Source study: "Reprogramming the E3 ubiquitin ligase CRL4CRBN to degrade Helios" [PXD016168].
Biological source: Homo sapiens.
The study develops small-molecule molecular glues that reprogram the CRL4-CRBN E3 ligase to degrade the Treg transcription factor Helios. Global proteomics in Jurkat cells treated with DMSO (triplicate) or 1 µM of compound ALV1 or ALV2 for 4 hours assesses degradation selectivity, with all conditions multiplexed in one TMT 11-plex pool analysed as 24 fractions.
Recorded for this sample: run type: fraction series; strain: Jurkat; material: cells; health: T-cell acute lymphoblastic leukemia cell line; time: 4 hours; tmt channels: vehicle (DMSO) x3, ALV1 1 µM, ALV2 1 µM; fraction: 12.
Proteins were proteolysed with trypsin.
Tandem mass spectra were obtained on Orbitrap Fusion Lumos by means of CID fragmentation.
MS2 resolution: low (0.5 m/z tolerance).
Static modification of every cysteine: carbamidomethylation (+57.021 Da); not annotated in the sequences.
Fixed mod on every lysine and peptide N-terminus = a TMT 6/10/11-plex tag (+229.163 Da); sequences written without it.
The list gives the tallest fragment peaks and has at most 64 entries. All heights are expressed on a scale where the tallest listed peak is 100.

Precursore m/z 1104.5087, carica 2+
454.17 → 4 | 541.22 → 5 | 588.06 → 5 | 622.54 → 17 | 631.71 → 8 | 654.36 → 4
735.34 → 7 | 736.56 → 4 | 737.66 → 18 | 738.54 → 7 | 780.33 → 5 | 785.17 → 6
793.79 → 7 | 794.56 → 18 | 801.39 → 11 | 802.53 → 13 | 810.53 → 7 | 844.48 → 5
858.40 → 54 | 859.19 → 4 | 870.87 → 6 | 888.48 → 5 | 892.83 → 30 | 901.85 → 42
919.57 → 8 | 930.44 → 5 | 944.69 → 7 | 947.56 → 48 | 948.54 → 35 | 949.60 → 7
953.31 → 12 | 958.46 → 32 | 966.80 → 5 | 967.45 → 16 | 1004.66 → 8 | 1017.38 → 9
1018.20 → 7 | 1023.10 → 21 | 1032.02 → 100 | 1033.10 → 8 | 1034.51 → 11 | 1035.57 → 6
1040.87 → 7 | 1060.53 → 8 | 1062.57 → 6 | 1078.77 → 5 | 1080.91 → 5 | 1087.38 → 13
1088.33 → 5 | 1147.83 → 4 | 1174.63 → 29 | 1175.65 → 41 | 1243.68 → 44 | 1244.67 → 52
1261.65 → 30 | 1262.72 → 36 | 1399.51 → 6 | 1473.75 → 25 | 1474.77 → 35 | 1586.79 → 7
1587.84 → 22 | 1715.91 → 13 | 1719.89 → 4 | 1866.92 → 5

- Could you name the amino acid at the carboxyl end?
  Glutamine (Q)

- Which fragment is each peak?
  b(5) or y(8) at 947.56, b(9)-H2O at 1243.68, b(14)^2+ at 901.85, y(12) or b(9) at 1261.65, b(8) at 1174.63, b(11) at 1473.75, b(11)^2+ at 737.66, y(9) at 1034.51, a(5) at 919.57, b(6) at 1004.66, b(4) at 810.53, b(12) at 1586.79, y(6) at 735.34, y(9) 13C at 1035.57

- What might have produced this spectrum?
  IFCCHGGLSPDLQSMEQ [near certain, 99%]

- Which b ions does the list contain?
  b4, b6, b8, b11, b12 and b14.

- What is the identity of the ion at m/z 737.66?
  Identity of m/z 737.66: b(11)^2+ - the first 11 residues (IFCCHGGLSPD), charge 2+.

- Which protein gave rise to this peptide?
  Serine/threonine-protein phosphatase PP1-alpha catalytic subunit (PPP1CA, P62136), residues 169 to 185 (not unique: other genes encoding it, 2).

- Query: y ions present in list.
  y6 and y9.